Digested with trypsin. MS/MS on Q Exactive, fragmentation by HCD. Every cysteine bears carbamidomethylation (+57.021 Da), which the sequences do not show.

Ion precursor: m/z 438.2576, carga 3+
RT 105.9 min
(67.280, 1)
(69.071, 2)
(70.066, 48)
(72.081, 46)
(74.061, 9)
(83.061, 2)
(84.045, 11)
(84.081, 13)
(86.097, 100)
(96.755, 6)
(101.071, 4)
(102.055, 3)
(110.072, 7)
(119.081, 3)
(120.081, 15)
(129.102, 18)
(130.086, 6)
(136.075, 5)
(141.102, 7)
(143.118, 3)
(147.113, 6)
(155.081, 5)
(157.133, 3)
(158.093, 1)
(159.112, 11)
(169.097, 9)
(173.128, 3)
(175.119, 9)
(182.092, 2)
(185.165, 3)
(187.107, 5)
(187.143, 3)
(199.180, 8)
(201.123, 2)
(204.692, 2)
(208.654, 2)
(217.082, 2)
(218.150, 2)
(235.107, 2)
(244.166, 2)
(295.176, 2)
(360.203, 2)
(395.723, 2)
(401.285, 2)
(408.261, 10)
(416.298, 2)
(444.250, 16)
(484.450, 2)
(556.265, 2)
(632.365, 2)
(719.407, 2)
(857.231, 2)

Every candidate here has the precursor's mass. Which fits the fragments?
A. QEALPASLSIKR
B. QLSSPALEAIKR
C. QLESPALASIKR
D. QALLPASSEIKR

Option D: QALLPASSEIKR. Totals of matched b and y ions: 3 for A, 3 for B, 3 for C and 8 for D.

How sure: confident
Fragment assignments: 70.066 [imm. P], 84.045 [imm. E-H2O], 84.081 [imm. K-NH3], 86.097 [imm. L/I], 101.071 [a1], 102.055 [imm. E], 141.102 [int(PA-CO)], 158.093 [y1-NH3], 169.097 [int(PA)], 175.119 [y1], 182.092 [b2-H2O], 208.654 [y3++], 217.082 [int(SE)], 295.176 [b3-H2O], 360.203 [y6++], 395.723 [y7++], 408.261 [b4-H2O], 416.298 [y3], 444.250 [y8++], 632.365 [y5], 719.407 [y6]